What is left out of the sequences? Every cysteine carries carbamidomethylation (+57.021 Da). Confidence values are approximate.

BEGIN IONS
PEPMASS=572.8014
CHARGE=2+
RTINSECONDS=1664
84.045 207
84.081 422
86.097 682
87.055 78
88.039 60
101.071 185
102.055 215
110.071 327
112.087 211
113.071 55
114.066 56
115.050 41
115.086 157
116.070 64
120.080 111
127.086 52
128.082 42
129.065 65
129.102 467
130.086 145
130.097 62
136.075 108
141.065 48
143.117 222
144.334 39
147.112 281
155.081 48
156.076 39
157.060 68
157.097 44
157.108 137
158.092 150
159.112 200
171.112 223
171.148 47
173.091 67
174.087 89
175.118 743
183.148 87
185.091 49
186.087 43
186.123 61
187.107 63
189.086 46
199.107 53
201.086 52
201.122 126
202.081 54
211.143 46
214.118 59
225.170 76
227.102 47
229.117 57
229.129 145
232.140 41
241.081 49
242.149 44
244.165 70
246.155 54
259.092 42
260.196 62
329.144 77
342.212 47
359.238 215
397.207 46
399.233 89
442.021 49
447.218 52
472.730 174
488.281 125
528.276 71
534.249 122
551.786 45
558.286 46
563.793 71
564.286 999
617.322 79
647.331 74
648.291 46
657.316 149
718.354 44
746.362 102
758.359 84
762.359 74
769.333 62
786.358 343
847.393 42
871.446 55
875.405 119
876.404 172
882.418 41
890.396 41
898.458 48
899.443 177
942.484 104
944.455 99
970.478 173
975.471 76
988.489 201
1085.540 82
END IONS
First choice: RLEEEELAR
Confidence: 99%
Mods: none | Elemental formula: C47H81N15O18 | Theoretical neutral mass: 1143.5884 Da | Precursor error: -0.1 ppm | Protein: GRB10 interacting GYF protein 2 (GIGYF2, A0A671Z0I3) | Location: 836-844 | Protein's organism: Sparus aurata | Order not shown by the fragments: none
Annotation:
ion	m/z
y1	175.118
y2	246.155
y3	359.238
y4	488.281
y5	617.322
y6	746.362
y7	875.405
y8	988.489
b3	399.233
b4	528.276
b5	657.316
b6	786.358
b7	899.443
b8	970.478
y1-H2O	157.108
y1-NH3	158.092
y2-NH3	229.129
y3-NH3	342.212
b6-NH3	769.333
b7-NH3	882.418
a6	758.359
a7	871.446
a8	942.484
precursor-H2O++	563.793
precursor-NH3++	564.286
E-H2O immonium	84.045
L/I immonium	86.097
E immonium	102.055
R-NH3 immonium	112.087

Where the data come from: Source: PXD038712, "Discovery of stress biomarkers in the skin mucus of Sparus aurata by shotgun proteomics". Species: Sparus aurata. Cleavage enzyme: trypsin. Instrument: Q Exactive.